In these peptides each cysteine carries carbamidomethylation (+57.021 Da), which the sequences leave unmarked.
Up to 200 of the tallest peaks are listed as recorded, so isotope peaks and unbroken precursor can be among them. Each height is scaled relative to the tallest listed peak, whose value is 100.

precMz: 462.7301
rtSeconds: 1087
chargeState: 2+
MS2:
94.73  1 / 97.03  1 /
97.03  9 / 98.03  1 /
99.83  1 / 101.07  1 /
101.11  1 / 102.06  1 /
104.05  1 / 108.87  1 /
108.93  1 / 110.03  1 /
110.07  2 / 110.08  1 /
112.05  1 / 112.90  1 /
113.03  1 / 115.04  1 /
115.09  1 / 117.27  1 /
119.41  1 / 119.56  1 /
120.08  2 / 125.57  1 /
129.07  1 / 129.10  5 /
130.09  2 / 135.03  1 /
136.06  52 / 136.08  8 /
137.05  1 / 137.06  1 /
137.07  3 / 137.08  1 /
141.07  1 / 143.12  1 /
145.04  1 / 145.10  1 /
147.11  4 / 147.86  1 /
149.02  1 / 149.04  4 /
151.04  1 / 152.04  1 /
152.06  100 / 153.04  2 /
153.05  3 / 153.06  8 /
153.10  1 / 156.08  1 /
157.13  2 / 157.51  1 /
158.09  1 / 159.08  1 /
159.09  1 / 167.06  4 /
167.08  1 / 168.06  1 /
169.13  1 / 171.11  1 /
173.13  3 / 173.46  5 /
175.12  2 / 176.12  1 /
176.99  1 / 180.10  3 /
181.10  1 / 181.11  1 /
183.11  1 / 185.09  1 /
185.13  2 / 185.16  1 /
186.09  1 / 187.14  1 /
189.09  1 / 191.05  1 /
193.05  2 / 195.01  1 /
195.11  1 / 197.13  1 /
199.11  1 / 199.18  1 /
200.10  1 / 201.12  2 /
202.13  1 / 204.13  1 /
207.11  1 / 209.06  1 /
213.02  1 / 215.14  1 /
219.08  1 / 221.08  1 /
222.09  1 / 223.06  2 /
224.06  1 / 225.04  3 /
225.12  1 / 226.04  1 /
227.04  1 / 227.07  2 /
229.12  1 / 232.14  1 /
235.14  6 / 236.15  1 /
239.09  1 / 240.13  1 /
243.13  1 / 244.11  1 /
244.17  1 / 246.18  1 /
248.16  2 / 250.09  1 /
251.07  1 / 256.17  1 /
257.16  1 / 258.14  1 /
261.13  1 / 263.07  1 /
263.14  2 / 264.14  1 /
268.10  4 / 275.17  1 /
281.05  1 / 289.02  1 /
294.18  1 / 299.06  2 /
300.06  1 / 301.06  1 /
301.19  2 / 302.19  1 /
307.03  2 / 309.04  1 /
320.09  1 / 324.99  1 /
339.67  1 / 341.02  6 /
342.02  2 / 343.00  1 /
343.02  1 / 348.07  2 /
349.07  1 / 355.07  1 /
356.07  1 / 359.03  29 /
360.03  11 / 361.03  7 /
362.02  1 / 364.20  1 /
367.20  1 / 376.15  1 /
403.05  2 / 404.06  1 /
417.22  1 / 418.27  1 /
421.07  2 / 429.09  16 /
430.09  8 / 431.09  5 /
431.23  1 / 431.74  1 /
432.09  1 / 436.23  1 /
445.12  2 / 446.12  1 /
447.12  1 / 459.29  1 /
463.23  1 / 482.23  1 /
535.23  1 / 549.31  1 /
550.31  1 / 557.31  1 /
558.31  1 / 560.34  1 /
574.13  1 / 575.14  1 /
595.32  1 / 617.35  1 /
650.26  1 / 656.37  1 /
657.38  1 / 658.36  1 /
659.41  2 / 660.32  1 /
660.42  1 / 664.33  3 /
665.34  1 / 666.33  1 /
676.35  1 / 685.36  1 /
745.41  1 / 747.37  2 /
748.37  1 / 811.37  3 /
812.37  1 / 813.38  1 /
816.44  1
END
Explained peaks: y(1) 147.11, y(2) 248.16, y(4) 418.27, y(5) 549.31, y(6) 664.33, y(7) 811.37, b(2) 261.13, b(3) 376.15, y(1)-18 129.10, y(1)-17 130.09, y(4)-17(2+) 201.12, y(7)-64 747.37, b(2)-64 197.13, imm. K 101.11, imm. M 104.05, y(5) iso1 550.31, y(6) iso1 665.34, y(7)-64 iso1 748.37, y(7) iso1 812.37, y(7) iso2 813.38
Suggested sequence: IM(+15.99)DMGITK
Conf.: probable
Mods: oxidation on M2 | Precursor mass error: +0.0 ppm | Matched intensity: 7% | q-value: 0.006 | Measured neutral mass: 923.446 Da

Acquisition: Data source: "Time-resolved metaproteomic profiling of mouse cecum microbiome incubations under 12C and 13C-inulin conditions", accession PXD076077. Digest: trypsin. Instrument: Orbitrap Fusion; fragmentation: HCD.